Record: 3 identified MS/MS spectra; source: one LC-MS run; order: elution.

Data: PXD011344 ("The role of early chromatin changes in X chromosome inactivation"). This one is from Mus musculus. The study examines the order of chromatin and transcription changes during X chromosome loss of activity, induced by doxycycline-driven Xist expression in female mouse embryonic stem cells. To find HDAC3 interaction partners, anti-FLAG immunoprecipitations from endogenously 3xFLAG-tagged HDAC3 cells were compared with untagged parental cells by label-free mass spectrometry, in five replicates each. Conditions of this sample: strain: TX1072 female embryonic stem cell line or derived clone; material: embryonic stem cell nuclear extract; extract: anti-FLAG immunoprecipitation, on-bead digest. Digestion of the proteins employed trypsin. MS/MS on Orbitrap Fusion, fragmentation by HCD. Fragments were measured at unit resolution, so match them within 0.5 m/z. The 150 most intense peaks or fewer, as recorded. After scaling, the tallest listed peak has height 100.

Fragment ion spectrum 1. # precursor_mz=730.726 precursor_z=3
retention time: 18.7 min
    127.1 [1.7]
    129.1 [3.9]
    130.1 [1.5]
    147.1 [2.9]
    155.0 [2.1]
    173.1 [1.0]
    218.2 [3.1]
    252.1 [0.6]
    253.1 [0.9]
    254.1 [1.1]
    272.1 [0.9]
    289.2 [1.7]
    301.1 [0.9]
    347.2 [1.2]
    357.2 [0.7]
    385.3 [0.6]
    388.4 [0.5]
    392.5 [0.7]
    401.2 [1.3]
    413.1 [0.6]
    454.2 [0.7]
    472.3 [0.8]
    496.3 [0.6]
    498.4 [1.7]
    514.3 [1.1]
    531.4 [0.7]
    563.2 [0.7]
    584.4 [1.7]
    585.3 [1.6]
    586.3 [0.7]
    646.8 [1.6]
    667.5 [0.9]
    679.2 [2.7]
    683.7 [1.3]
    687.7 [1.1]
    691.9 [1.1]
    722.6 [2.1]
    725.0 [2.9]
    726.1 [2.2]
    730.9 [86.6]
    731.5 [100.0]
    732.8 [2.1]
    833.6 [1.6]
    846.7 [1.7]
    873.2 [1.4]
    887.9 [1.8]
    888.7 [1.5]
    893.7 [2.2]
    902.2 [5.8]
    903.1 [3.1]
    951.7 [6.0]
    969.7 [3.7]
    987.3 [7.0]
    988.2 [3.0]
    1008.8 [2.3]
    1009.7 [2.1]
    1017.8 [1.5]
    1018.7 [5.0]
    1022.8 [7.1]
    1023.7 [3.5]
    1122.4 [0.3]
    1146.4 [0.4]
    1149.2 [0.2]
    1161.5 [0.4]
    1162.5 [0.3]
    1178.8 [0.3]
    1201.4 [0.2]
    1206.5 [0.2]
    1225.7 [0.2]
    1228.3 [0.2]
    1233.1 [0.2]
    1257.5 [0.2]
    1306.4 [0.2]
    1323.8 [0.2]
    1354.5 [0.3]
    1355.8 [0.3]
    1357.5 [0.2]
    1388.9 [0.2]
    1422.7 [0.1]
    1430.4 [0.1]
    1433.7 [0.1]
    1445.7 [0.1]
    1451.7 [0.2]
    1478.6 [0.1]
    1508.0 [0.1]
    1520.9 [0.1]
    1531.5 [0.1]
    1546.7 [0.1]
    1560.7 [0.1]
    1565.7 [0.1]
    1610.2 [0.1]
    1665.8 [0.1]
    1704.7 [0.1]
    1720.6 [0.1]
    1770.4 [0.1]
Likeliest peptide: LRLDTASSNGYQRPGSVVAAK, probability 0.90
Fragment assignments: 129.1 (y(1)-H2O) | 147.1 (y(1)) | 218.2 (y(2)) | 252.1 (b(2)-H2O) | 253.1 (b(2)-NH3) | 272.1 (y(3)-NH3) | 289.2 (y(3)) | 388.4 (y(4)) | 498.4 (b(4)) | 531.4 (y(16)^3+) | 725.0 (precursor-H2O^3+) | 846.7 (y(17)^2+) | 902.2 (b(17)^2+) | 951.7 (b(18)^2+) | 987.3 (b(19)^2+) | 1022.8 (b(20)^2+) | 1161.5 (b(11)-NH3) | 1162.5 (b(11)-NH3 isotope) | 1178.8 (b(11)) | 1433.7 (y(14)) | 1520.9 (y(15))

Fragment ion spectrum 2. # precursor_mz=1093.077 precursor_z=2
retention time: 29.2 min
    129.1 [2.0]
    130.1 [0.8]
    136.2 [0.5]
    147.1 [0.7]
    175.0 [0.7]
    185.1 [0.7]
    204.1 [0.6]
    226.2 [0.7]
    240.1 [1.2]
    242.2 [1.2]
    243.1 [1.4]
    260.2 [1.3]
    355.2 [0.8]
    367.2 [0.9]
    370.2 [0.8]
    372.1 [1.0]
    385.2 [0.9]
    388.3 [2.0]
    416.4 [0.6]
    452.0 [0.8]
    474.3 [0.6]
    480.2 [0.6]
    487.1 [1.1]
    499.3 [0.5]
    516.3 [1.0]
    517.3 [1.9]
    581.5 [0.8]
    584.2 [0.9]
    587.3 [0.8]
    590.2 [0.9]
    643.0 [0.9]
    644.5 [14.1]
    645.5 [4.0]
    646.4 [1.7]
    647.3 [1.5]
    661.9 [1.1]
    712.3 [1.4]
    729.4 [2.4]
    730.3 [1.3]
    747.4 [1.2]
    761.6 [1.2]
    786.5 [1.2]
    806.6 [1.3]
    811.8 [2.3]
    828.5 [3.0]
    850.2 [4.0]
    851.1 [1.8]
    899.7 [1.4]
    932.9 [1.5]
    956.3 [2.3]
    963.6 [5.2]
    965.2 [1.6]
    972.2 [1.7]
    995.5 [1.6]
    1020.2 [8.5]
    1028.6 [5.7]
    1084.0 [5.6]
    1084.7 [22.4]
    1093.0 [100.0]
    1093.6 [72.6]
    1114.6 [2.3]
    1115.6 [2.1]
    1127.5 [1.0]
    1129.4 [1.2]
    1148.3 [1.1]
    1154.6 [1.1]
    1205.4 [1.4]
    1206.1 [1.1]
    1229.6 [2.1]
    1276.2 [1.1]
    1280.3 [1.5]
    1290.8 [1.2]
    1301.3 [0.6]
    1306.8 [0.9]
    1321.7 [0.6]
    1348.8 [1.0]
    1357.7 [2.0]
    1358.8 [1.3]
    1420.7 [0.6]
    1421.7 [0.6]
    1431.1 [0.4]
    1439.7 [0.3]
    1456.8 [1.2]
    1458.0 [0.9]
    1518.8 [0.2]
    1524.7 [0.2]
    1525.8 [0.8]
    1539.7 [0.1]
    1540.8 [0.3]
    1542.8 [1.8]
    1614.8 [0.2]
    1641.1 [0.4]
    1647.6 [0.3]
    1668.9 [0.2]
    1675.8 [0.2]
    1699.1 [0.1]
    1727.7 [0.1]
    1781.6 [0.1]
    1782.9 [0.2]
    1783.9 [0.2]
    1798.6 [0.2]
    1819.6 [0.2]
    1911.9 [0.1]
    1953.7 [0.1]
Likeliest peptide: NQEDNKVKDLNQEIEKLK, probability 0.99
Fragment assignments: 129.1 (y(1)-H2O) | 147.1 (y(1)) | 226.2 (b(2)-NH3) | 242.2 (y(2)-H2O) | 260.2 (y(2)) | 355.2 (b(3)-NH3) | 370.2 (y(3)-H2O) | 372.1 (b(3)) | 388.3 (y(3)) | 487.1 (b(4)) | 499.3 (y(4)-H2O) | 517.3 (y(4)) | 584.2 (b(5)-NH3) | 712.3 (b(6)-NH3) | 729.4 (b(6)) | 730.3 (b(6) isotope) | 828.5 (b(7)) | 850.2 (y(14)^2+) | 956.3 (b(8)) | 972.2 (y(16)^2+) | 1020.2 (b(17)^2+) | 1084.0 (precursor-H2O^2+) | 1114.6 (y(9)) | 1229.6 (y(10)) | 1357.7 (y(11)) | 1358.8 (y(11) isotope) | 1456.8 (y(12)) | 1458.0 (y(12) isotope) | 1668.9 (b(14))

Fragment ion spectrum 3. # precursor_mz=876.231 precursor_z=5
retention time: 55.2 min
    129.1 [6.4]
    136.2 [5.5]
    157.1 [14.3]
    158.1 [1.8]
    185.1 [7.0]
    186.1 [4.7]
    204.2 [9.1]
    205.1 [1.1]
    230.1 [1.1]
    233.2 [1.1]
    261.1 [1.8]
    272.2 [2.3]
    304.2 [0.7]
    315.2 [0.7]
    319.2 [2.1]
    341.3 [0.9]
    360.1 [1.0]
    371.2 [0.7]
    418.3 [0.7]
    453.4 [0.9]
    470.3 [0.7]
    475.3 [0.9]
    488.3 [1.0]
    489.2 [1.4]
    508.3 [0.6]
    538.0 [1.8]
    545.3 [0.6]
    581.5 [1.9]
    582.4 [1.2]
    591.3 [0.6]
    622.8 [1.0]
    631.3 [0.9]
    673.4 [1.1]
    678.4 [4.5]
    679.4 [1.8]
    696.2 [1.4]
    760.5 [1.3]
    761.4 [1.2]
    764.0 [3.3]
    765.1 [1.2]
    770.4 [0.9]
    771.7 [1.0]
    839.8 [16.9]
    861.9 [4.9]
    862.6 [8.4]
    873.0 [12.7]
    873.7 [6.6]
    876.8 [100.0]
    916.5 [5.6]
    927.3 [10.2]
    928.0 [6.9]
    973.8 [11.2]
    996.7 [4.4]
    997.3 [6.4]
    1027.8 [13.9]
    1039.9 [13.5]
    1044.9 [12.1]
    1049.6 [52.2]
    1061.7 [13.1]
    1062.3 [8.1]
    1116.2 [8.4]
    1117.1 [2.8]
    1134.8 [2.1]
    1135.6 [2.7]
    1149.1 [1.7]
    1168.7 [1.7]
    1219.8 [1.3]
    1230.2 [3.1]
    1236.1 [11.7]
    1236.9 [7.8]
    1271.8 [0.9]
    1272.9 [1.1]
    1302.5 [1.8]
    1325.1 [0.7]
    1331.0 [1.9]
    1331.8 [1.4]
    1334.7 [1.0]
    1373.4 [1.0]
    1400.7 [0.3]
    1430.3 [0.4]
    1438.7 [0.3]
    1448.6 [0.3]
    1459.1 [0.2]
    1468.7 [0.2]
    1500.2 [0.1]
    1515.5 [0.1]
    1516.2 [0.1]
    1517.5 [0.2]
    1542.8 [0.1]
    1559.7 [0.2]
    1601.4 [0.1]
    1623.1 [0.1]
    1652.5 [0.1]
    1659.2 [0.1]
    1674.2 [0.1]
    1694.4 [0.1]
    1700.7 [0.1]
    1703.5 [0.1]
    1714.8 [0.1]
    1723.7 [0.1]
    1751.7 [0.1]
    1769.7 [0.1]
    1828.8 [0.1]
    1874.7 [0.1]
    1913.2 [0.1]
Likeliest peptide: ALSSEGKPYVTKEELYQNLTREQADYCVSHMKPYVDGK, probability 0.99
Fragment assignments: 129.1 (y(1)-H2O) | 136.2 (imm. Y) | 157.1 (a(2)) | 185.1 (b(2)) | 204.2 (y(2)) | 272.2 (b(3)) | 319.2 (y(3)) | 538.0 (y(9)^2+) | 673.4 (b(7)) | 678.4 (y(6)) | 679.4 (y(6) isotope) | 760.5 (b(14)^2+) | 764.0 (y(13)^2+) | 861.9 (y(22)^3+) | 873.0 (precursor-H2O^5+) | 916.5 (b(9)-NH3) | 996.7 (y(25)^3+) | 1039.9 (b(27)^3+ or y(26)^3+) | 1116.2 (y(28)^3+) | 1149.1 (y(29)^3+) | 1236.1 (y(31)^3+)